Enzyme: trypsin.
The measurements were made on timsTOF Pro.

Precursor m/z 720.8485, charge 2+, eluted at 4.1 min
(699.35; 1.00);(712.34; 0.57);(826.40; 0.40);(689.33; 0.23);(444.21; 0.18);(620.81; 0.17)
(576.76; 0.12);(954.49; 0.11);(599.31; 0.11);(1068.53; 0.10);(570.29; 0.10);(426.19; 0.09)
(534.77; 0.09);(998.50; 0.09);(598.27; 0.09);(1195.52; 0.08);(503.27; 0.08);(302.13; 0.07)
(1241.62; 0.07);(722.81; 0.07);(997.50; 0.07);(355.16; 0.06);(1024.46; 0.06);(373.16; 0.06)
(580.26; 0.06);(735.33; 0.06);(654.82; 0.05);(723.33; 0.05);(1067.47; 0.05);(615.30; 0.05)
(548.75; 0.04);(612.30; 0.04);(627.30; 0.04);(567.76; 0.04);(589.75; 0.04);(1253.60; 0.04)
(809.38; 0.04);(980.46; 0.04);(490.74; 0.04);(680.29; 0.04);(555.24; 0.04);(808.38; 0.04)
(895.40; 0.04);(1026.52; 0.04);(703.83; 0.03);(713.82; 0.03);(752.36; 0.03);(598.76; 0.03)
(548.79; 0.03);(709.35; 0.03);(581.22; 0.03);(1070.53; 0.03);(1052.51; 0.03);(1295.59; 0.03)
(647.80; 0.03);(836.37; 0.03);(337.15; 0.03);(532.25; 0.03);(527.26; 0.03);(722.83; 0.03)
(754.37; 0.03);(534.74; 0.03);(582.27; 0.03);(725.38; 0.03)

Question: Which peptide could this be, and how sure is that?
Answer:
  AETAAK(carb)HGEEQVK: strong, 90%

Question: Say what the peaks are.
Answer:
302.13 b3
355.16 b4-H2O
373.16 b4
426.19 b5-H2O
444.21 b5
490.74 y8-NH3++
503.27 y4
534.77 y9++
570.29 y10++
589.75 b11-NH3++
612.30 y11-NH3++
615.30 b6
620.81 y11++
647.80 b12++
689.33 y6
712.34 parent-NH3++
735.33 b7-NH3
752.36 b7
808.38 y7-H2O
809.38 b8
826.40 y7
980.46 y8-NH3
997.50 y8
1067.47 b10
1068.53 y9
1195.52 b11

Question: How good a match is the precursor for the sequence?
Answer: The deviation from the calculated m/z of 720.8575 is -12.5 ppm.

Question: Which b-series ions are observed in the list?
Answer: b3, b4, b5, b6, b7, b8, b10, b11 and b12.

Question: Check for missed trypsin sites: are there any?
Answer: Zero missed sites.

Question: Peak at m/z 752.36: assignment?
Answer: At m/z 752.36: b7, corresponding to the first 7 residues (AETAAKH), charge 1+.